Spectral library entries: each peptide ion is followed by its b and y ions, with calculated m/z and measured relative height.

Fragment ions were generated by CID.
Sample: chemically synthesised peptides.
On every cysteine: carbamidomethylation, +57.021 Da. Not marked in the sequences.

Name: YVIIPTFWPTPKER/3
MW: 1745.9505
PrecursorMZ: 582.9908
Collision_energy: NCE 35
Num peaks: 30
175.119 1 y(1)
263.139 13 b(2)
265.158 1 y(4)²⁺
304.162 1 y(2)
315.682 1 y(5)²⁺
364.208 1 y(6)²⁺
376.223 8 b(3)
432.257 1 y(3)
457.248 1 y(7)²⁺
489.307 7 b(4)
529.309 1 y(4)
530.782 1 y(8)²⁺
586.360 1 b(5)
629.833 25 y(10)²⁺
630.357 36 y(5)
686.375 20 y(11)²⁺
687.408 5 b(6)
722.405 1 b(12)²⁺
727.410 1 y(6)
742.917 100 y(12)²⁺
786.927 1 b(13)²⁺
792.451 2 y(13)²⁺
834.476 1 b(7)
913.489 1 y(7)
1020.555 1 b(8)
1060.557 1 y(8)
1117.608 1 b(9)
1161.605 1 y(9)
1218.656 1 b(10)
1258.658 1 y(10)

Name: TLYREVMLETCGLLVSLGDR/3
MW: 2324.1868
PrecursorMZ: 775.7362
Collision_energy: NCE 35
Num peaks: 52
267.655 1 b(4)²⁺
274.145 1 y(5)²⁺
290.146 9 y(2)
323.680 1 y(6)²⁺
332.177 1 b(5)²⁺
347.167 31 y(3)
378.202 1 b(3)
380.222 1 y(7)²⁺
447.231 1 b(7)²⁺
460.251 33 y(4)
465.274 2 y(9)²⁺
503.773 4 b(8)²⁺
534.303 3 b(4)
545.290 6 y(10)²⁺
547.283 93 y(5)
568.294 6 b(9)²⁺
595.814 5 y(11)²⁺
618.818 7 b(10)²⁺
646.352 69 y(6)
660.335 7 y(12)²⁺
663.346 10 b(5)
698.834 7 b(11)²⁺
716.877 6 y(13)²⁺
727.344 13 b(12)²⁺
759.436 44 y(7)
762.414 10 b(6)
782.397 1 y(14)²⁺
783.886 15 b(13)²⁺
831.931 22 y(15)²⁺
840.428 67 b(14)²⁺
872.520 6 y(8)
889.963 100 b(15)²⁺
893.455 12 b(7)
896.453 1 y(16)²⁺
929.541 15 y(9)
933.479 43 b(16)²⁺
974.503 1 y(17)²⁺
990.021 10 b(17)²⁺
1006.539 17 b(8)
1056.035 3 y(18)²⁺
1076.045 5 b(19)²⁺
1089.572 5 y(10)
1112.577 1 y(19)²⁺
1135.582 9 b(9)
1190.620 4 y(11)
1236.629 2 b(10)
1319.662 2 y(12)
1396.660 1 b(11)
1432.746 1 y(13)
1566.766 1 b(13)
1662.855 1 y(15)
1679.849 1 b(14)

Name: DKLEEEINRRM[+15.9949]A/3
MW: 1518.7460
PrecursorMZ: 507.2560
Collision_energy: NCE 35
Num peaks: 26
179.110 1 b(3)²⁺
197.099 1 y(3)²⁺
237.090 1 y(2)
244.129 7 b(2)
275.150 1 y(4)²⁺
308.153 1 b(5)²⁺
332.171 1 y(5)²⁺
357.213 11 b(3)
388.713 12 y(6)²⁺
393.191 1 y(3)
429.216 1 b(7)²⁺
453.235 9 y(7)²⁺
486.238 88 b(8)²⁺
486.256 88 b(4)
517.756 13 y(8)²⁺
549.293 1 y(4)
564.288 1 b(9)²⁺
582.277 71 y(9)²⁺
615.298 2 b(5)
638.819 100 y(10)²⁺
642.339 1 b(10)²⁺
702.867 1 y(11)²⁺
744.341 2 b(6)
776.420 1 y(6)
857.425 1 b(7)
1127.569 1 b(9)

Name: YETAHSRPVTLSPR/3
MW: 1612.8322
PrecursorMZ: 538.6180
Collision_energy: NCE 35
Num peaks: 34
175.119 1 y(1)
180.106 1 y(3)²⁺
272.172 1 y(2)
287.171 1 y(5)²⁺
293.113 10 b(2)
345.148 1 b(6)²⁺
359.204 2 y(3)
385.232 2 y(7)²⁺
394.161 4 b(3)
423.199 6 b(7)²⁺
465.198 2 b(4)
471.725 1 b(8)²⁺
472.288 5 y(4)
506.799 19 y(9)²⁺
521.259 8 b(9)²⁺
571.783 1 b(10)²⁺
573.336 4 y(5)
575.328 29 y(10)²⁺
602.257 6 b(5)
610.847 18 y(11)²⁺
628.325 1 b(11)²⁺
661.370 100 y(12)²⁺
671.841 1 b(12)²⁺
672.404 2 y(6)
689.289 2 b(6)
720.367 1 b(13)²⁺
725.892 13 y(13)²⁺
769.457 6 y(7)
845.390 2 b(7)
925.558 1 y(8)
942.443 1 b(8)
1012.590 1 y(9)
1041.511 1 b(9)
1142.559 1 b(10)

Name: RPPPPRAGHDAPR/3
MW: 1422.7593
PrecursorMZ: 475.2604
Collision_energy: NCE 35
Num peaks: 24
175.119 13 y(1)
176.111 2 b(3)²⁺
254.161 2 b(2)
272.172 6 y(2)
273.163 4 b(5)²⁺
343.209 83 y(3)
351.214 13 b(3)
362.180 9 y(7)²⁺
415.243 5 b(8)²⁺
440.231 10 y(8)²⁺
448.267 3 b(4)
458.236 37 y(4)
488.757 1 y(9)²⁺
537.284 4 y(10)²⁺
541.286 93 b(10)²⁺
576.805 4 b(11)²⁺
585.810 10 y(11)²⁺
595.295 3 y(5)
634.336 100 y(12)²⁺
652.316 6 y(6)
701.421 4 b(6)
723.353 13 y(7)
829.479 3 b(8)
1073.560 1 y(10)

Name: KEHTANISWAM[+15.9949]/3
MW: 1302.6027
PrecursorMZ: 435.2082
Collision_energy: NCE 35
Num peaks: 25
129.576 3 b(2)²⁺
166.053 22 y(1)
198.106 1 b(3)²⁺
237.090 7 y(2)
258.145 1 b(2)
284.148 2 b(5)²⁺
341.169 1 b(6)²⁺
395.204 1 b(3)
397.711 6 b(7)²⁺
423.170 6 y(3)
441.227 2 b(8)²⁺
496.251 1 b(4)
510.202 3 y(4)
523.740 1 y(9)²⁺
534.267 15 b(9)²⁺
569.786 100 b(10)²⁺
588.261 2 y(10)²⁺
623.286 1 y(5)
681.331 1 b(6)
737.329 1 y(6)
794.416 1 b(7)
808.366 1 y(7)
881.448 1 b(8)
909.413 1 y(8)
1067.527 1 b(9)

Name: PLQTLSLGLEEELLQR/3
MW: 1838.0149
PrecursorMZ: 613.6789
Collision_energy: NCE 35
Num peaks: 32
175.119 8 y(1)
211.144 4 b(2)
265.176 1 y(4)²⁺
303.178 68 y(2)
329.698 3 y(5)²⁺
339.203 9 b(3)
394.219 11 y(6)²⁺
416.262 100 y(3)
440.250 15 b(4)
458.740 7 y(7)²⁺
515.282 16 y(8)²⁺
529.346 44 y(4)
543.793 16 y(9)²⁺
553.334 89 b(5)
600.335 21 y(10)²⁺
640.366 26 b(6)
643.851 82 y(11)²⁺
658.388 32 y(5)
700.393 6 y(12)²⁺
750.917 6 y(13)²⁺
753.451 21 b(7)
787.431 34 y(6)
810.472 17 b(8)
871.488 13 y(15)²⁺
916.473 12 y(7)
923.556 19 b(9)
1029.557 2 y(8)
1052.599 15 b(10)
1086.579 2 y(9)
1181.641 3 b(11)
1310.684 26 b(12)
1423.768 3 b(13)

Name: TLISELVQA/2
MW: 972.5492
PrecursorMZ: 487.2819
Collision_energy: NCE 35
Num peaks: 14
215.139 8 b(2)
218.114 36 y(2)
317.182 49 y(3)
328.223 5 b(3)
415.255 18 b(4)
430.266 37 y(4)
544.298 22 b(5)
559.309 10 y(5)
646.341 5 y(6)
657.382 60 b(6)
756.450 100 b(7)
759.425 9 y(7)
872.509 7 y(8)
884.509 27 b(8)

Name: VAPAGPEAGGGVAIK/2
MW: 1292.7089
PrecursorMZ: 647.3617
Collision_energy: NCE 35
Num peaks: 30
260.197 1 y(2)
268.166 1 b(3)
331.234 1 y(3)
339.203 1 b(4)
396.224 2 b(5)
401.227 1 y(9)²⁺
430.302 1 y(4)
449.753 1 y(10)²⁺
478.264 1 y(11)²⁺
487.324 1 y(5)
493.277 1 b(6)
513.783 1 y(12)²⁺
544.345 1 y(6)
562.309 100 y(13)²⁺
597.828 3 y(14)²⁺
601.367 1 y(7)
622.320 1 b(7)
672.404 1 y(8)
693.357 1 b(8)
750.378 1 b(9)
801.446 1 y(9)
807.400 1 b(10)
864.421 1 b(11)
898.499 6 y(10)
955.521 4 y(11)
963.489 1 b(12)
1026.558 1 y(12)
1034.526 1 b(13)
1123.611 1 y(13)
1147.611 1 b(14)

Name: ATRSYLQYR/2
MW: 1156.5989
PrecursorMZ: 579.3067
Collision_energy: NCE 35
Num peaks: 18
173.092 3 b(2)
175.119 17 y(1)
329.193 15 b(3)
338.182 16 y(2)
346.690 2 b(6)²⁺
371.698 1 y(5)²⁺
415.214 2 y(6)²⁺
416.225 15 b(4)
466.241 25 y(3)
492.251 5 b(8)²⁺
493.264 18 y(7)²⁺
543.788 21 y(8)²⁺
692.373 46 b(6)
742.388 37 y(5)
820.431 77 b(7)
829.420 100 y(6)
983.495 45 b(8)
985.521 1 y(7)

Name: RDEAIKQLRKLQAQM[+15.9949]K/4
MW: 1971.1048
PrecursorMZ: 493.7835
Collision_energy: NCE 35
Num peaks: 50
147.113 1 y(1)
201.093 1 b(3)²⁺
247.126 1 y(4)²⁺
272.135 2 b(2)
281.156 1 b(7)³⁺
288.165 1 y(7)³⁺
293.153 1 b(5)²⁺
294.148 1 y(2)
311.155 1 y(5)²⁺
340.199 1 y(8)³⁺
357.201 1 b(6)²⁺
367.697 1 y(6)²⁺
377.894 1 y(9)³⁺
401.178 3 b(3)
413.582 1 b(10)³⁺
420.580 3 y(10)³⁺
421.230 1 b(7)²⁺
422.207 2 y(3)
431.744 1 y(7)²⁺
451.277 2 b(11)³⁺
463.278 5 y(11)³⁺
472.215 10 b(4)
477.772 100 b(8)²⁺
493.244 1 y(4)
500.973 1 y(12)³⁺
517.642 2 b(13)³⁺
524.652 4 y(13)³⁺
555.823 2 b(9)²⁺
560.329 8 b(14)³⁺
566.337 4 y(9)²⁺
567.666 5 y(14)³⁺
585.299 9 b(5)
606.008 2 y(15)³⁺
619.870 5 b(10)²⁺
621.302 2 y(5)
630.366 8 y(10)²⁺
676.412 4 b(11)²⁺
694.414 4 y(11)²⁺
713.394 3 b(6)
734.387 1 y(6)
740.441 1 b(12)²⁺
750.956 1 y(12)²⁺
786.474 1 y(13)²⁺
841.453 1 b(7)
862.482 1 y(7)
908.509 1 y(15)²⁺
913.507 1 b(15)²⁺
954.537 1 b(8)
1018.583 1 y(8)
1110.638 1 b(9)

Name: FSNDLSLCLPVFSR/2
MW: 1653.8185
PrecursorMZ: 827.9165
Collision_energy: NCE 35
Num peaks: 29
235.108 1 b(2)
262.151 3 y(2)
349.151 1 b(3)
409.219 12 y(3)
464.178 9 b(4)
496.273 1 y(8)²⁺
508.288 3 y(4)
539.789 1 y(9)²⁺
577.262 13 b(5)
596.331 1 y(10)²⁺
605.341 100 y(5)
664.294 8 b(6)
710.866 2 y(12)²⁺
718.425 38 y(6)
754.382 3 y(13)²⁺
777.378 9 b(7)
878.455 74 y(7)
937.408 8 b(8)
991.539 38 y(8)
1050.492 18 b(9)
1078.571 75 y(9)
1147.545 1 b(10)
1191.655 11 y(10)
1246.614 6 b(11)
1306.682 4 y(11)
1393.682 4 b(12)
1420.725 1 y(12)
1480.714 2 b(13)
1507.757 1 y(13)